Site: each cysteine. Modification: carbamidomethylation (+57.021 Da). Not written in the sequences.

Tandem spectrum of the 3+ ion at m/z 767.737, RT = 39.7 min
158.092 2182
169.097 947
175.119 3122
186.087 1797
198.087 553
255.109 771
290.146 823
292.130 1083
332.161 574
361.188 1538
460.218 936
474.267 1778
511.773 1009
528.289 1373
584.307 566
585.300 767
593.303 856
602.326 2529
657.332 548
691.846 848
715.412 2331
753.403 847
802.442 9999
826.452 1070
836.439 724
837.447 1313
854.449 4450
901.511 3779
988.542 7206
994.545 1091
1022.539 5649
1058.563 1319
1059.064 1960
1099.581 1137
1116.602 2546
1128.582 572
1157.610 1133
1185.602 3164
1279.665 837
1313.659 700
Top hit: NASVRPQTPAYQSVSLQIADR
Probability correct: 99%
PTMs: none; Elemental formula: C98H161N31O33; Calculated mass: 2300.1873 Da; Protein: Sugar ABC transporter (Sugar-binding lipoprotein) (Maltodextrin-binding protein) (FRAAL3765, Q0RJA4); Organism: Frankia alni; Observed mass: 2300.189 Da; Order taken from the database: N1-A2, S3-R5, P6-Q7, P9-A10, I18-A19
Ions assigned: 175.119 [y1] | 290.146 [y2] | 474.267 [y4] | 602.326 [y5] | 715.412 [y6] | 802.442 [y7] | 901.511 [y8] | 988.542 [y9] | 1116.602 [y10] | 1279.665 [y11] | 1058.563 [y19 2+] | 186.087 [b2] | 528.289 [b5] | 753.403 [b7] | 854.449 [b8] | 1022.539 [b10] | 511.773 [b10 2+] | 1185.602 [b11] | 593.303 [b11 2+] | 1313.659 [b12] | 657.332 [b12 2+] | 585.300 [y5-NH3] | 1099.581 [y10-NH3] | 255.109 [b3-H2O] | 836.439 [b8-H2O] | 691.846 [b13-H2O 2+] | 158.092 [a2] | 826.452 [a8] | 994.545 [a10] | 1157.610 [a11] | 169.097 [int. PA] | 292.130 [int. YQ] | 332.161 [int. PAY] | 460.218 [int. PAYQ] | 1059.064 [y19 2+ 13C]

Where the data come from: The sample under study is from Frankia alni ACN14a. The sample: strain: ACN14a. Digestion of the proteins employed trypsin. Instrument: Q Exactive.